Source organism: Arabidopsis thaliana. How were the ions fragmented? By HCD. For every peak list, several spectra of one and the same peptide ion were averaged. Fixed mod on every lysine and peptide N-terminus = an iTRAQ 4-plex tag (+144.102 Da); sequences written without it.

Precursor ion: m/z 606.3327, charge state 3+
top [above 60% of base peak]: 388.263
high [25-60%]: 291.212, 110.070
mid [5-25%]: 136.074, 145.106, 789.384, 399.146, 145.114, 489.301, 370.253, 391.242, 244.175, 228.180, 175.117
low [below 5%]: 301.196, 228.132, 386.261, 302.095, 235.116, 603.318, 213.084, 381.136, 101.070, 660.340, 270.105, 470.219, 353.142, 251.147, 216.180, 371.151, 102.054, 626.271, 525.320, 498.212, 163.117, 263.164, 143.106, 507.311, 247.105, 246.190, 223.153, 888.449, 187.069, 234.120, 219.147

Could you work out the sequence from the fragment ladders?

The precursor ion at m/z 606.3327 carries charge 3+, so its neutral mass is 1815.976 Da.

y fragments, read from the C-terminus, starting with one water and one proton (19.018):
y1 291.212: +272.194 = K(+144.10)
y2 388.263: +97.051 = P
y3 525.320: +137.057 = H
Last y ion to MH+: 1291.66 = residues left unassigned

b ions read from the N-terminal end; the starting point is a proton (1.007):
b1 244.175: +243.168 = V with the terminal +144.10
b2 391.242: +147.067 = F
b4 603.318: +212.076 = a gap (could be D + P, in either order)
b5 660.340: +57.022 = G
b6 789.384: +129.044 = E
b7 888.449: +99.065 = V

Across the two ladders, b 888.449 to the complement of y 525.320: 404.22 = residues left unassigned

Partial sequence: VF{212.076}GEV{404.22}HPK.

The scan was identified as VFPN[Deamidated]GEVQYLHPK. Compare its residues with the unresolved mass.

212.076: PN[Deamidated], 212.080 by calculation
404.22: QYL, 404.206 by calculation
The whole peptide comes to 1815.976 Da, against 1815.976 measured.

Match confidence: confident
What each peak is: 291.212 = y1 +K, 388.263 = y2 +P, 525.320 = y3 +H, 263.164 = y3²⁺, 244.175 = b1 +V, 391.242 = b2 +F, 603.318 = b4 +PN[Deamidated], 660.340 = b5 +G, 789.384 = b6 +E, 888.449 = b7 +V, 370.253 = y2-H2O, 507.311 = y3-H2O, 216.180 = a1, 187.069 = internal GE, 213.084 = internal PN[Deamidated], 223.153 = internal LH-CO, 228.132 = internal VQ, 235.116 = internal HP, 251.147 = internal LH, 270.105 = internal PN[Deamidated]G, 302.095 = internal N[Deamidated]GE, 399.146 = internal PN[Deamidated]GE, 498.212 = internal PN[Deamidated]GEV, 626.271 = internal PN[Deamidated]GEVQ, 101.070 = Imm-Q, 102.054 = Imm-E, 110.070 = Imm-H, 136.074 = Imm-Y, 145.106 = intact tag